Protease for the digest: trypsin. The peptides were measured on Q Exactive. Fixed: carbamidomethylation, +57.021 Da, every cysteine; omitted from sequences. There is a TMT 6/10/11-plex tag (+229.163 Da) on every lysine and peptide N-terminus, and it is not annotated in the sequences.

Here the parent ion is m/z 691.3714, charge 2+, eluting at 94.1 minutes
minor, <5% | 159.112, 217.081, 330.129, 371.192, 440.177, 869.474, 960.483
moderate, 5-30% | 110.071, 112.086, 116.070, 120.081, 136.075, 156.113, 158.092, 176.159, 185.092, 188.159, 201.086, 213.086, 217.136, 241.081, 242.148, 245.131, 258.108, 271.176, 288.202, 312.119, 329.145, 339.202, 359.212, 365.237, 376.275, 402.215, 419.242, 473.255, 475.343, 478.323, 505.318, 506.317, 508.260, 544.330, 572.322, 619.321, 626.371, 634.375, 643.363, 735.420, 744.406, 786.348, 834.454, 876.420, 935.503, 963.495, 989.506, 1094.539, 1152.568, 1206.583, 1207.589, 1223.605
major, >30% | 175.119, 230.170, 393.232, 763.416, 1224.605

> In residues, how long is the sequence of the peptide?
A total of 9 residues.

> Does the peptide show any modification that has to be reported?
None.

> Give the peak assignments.
175.119 is y1+; 288.202 is y2+; 419.242 is y3+; 619.321 is y5+; 876.420 is y7+; 989.506 is y8+; 393.232 is b1+; 506.317 is b2+; 634.375 is b3+; 763.416 is b4+; 834.454 is b5+; 963.495 is b6+; 1094.539 is b7+; 158.092 is y1-NH3+; 271.176 is y2-NH3+; 402.215 is y3-NH3+; 365.237 is a1+; 478.323 is a2+; 735.420 is a4+; 935.503 is a6+; 201.086 is internal EA; 217.136 is internal ML-CO; 242.148 is internal IQ; 245.131 is internal ML; 258.108 is internal QE; 312.119 is internal EAE-H2O; 329.145 is internal QEA; 330.129 is internal EAE; 371.192 is internal IQE; 112.086 is R-NH3 immonium; 136.075 is Y immonium; 230.170 is cleaved tag

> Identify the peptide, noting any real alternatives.
YIQEAEMLR
Estimated probability: 99%

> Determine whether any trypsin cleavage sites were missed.
It has none.

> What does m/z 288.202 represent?
What appears at m/z 288.202 is y2+, namely the last 2 residues (LR), charge 1+.